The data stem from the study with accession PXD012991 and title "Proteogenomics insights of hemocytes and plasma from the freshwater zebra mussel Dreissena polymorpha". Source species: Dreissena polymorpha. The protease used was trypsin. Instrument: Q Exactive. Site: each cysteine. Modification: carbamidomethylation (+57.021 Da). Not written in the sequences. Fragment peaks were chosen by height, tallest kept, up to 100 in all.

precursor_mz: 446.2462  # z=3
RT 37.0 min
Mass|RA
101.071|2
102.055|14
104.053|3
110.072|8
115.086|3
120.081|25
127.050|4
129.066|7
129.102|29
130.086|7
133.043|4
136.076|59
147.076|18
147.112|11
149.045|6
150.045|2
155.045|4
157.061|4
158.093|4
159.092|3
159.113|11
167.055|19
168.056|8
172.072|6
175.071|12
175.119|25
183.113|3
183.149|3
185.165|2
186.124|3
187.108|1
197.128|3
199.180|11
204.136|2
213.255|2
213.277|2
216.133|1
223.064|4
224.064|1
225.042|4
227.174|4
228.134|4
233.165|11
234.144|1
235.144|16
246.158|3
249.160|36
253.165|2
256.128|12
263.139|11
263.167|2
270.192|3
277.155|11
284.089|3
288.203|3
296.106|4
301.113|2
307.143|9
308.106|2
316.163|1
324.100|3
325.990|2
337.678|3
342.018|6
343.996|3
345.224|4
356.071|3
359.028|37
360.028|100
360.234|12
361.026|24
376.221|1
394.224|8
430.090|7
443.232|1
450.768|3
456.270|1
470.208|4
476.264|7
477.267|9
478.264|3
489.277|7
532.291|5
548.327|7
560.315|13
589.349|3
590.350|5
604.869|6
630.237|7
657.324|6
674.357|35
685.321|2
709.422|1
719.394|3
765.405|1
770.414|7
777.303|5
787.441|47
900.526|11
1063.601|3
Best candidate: SSVYILNAEGKR [99%]
Explained intensity: 34%
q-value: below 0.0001
Observed mass: 1335.717 Da
Residues whose order the peaks leave open: V3-Y4, G10-K11
Matched peaks:
* 102.055 = immonium E
* 136.076 = immonium Y
* 147.076 = a2
* 157.061 = b2-H2O
* 158.093 = y1-NH3
* 175.071 = b2
* 175.119 = y1
* 256.128 = b3-H2O
* 337.678 = y6++
* 360.234 = y3
* 376.221 = int. VYI
* 394.224 = y7++
* 450.768 = y8++
* 489.277 = y4
* 560.315 = y5
* 657.324 = y6-NH3
* 674.357 = y6
* 770.414 = y7-NH3
* 787.441 = y7
* 900.526 = y8